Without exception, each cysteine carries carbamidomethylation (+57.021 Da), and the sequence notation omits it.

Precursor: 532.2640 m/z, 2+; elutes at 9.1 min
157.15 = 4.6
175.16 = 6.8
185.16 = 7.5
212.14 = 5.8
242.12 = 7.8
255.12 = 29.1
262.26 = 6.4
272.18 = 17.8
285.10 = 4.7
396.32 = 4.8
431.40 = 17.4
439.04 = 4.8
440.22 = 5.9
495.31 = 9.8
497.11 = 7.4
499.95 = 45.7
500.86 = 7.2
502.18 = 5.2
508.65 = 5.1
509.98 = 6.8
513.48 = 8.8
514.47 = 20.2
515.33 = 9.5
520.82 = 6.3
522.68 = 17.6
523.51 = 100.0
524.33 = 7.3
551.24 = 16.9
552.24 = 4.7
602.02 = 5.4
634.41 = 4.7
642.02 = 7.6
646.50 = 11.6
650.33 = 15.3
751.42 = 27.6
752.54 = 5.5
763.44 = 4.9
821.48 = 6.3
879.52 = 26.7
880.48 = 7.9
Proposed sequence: ALGATVCESR (99%)
Modified residues: only the fixed ones
Molecular formula: C42H74N14O16S
Precursor error: +0.6 ppm
Share of listed intensity explained: 53%
Residues whose order the peaks leave open: A1-L2, C7-E8
Interpreted peaks: 523.51 (precursor-H2O²⁺) | 751.42 (y6) | 879.52 (y8) | 431.40 (y8-H2O²⁺) | 551.24 (y4) | 650.33 (y5) | 495.31 (b6-H2O) | 513.48 (b6) | 880.48 (y8 13C) | 242.12 (b3) | 185.16 (b2) | 175.16 (y1) | 262.26 (y2) | 440.22 (y8²⁺) | 752.54 (y6 13C) | 396.32 (b5-H2O) | 552.24 (y4 13C)

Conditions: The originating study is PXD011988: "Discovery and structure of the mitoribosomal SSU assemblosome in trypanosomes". The sample was sourced from Trypanosoma brucei brucei TREU927. Sample details: strain: TREU927; material: affinity-purified mitoribosomal small subunit assembly intermediate. The proteins had been digested by trypsin. Measured on LTQ Orbitrap Elite. Expect fragment mass errors of up to 0.5 m/z.